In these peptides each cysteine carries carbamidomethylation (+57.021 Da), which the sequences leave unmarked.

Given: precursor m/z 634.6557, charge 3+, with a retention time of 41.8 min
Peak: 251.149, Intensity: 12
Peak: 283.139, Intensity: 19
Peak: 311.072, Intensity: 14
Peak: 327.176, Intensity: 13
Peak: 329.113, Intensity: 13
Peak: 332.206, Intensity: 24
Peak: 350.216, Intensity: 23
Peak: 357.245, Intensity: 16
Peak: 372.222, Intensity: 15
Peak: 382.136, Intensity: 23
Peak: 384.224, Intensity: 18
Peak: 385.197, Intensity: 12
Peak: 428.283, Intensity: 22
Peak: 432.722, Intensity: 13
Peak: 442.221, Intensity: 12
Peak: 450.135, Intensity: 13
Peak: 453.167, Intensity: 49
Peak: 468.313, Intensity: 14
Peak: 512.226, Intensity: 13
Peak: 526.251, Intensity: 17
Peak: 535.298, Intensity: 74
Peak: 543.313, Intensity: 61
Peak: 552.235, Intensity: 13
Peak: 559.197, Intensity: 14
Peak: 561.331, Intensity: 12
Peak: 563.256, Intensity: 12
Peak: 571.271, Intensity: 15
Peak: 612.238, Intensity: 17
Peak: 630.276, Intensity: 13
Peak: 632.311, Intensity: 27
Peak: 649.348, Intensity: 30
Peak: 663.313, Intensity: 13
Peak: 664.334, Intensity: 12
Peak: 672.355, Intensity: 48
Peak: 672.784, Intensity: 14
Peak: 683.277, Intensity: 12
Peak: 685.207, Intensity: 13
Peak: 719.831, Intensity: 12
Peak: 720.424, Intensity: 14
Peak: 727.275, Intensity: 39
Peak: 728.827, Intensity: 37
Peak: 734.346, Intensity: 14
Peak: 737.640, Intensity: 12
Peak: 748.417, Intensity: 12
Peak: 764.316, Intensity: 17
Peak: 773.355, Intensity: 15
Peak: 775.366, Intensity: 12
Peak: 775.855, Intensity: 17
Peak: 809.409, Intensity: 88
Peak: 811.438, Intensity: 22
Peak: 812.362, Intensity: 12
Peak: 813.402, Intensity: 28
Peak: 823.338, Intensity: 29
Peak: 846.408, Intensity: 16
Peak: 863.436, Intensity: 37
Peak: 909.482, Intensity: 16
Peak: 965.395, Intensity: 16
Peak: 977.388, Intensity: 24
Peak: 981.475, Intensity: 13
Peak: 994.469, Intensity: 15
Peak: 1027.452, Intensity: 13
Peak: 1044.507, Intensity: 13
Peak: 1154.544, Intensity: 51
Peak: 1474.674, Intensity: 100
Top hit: HLVANNVDMVHEDAPLK, 0.99
Mods: none; Calculated mass: 1900.9465 Da; Error: -0.7 ppm; Explained intensity: 54%; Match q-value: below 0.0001; Observed mass: 1900.945 Da; Order not shown by the fragments: H1-L2, A4-N5, P15-K17
Peak identities: 1474.674 (b13), 809.409 (y7), 535.298 (b5), 543.313 (y5), 1154.544 (y10), 453.167 (HEDA internal), 672.355 (y6), 728.827 (b13-H2O²⁺), 863.436 (b8), 649.348 (b6), 632.311 (b6-NH3), 332.206 (b3-H2O), 350.216 (b3), 382.136 (HED internal), 428.283 (y4), 357.245 (y3), 846.408 (b8-NH3), 994.469 (b9), 773.355 (b14²⁺), 251.149 (b2), 748.417 (b7)

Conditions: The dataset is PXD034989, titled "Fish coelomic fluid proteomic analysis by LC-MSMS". Proteins were proteolysed with trypsin. The peptides were measured on timsTOF Pro.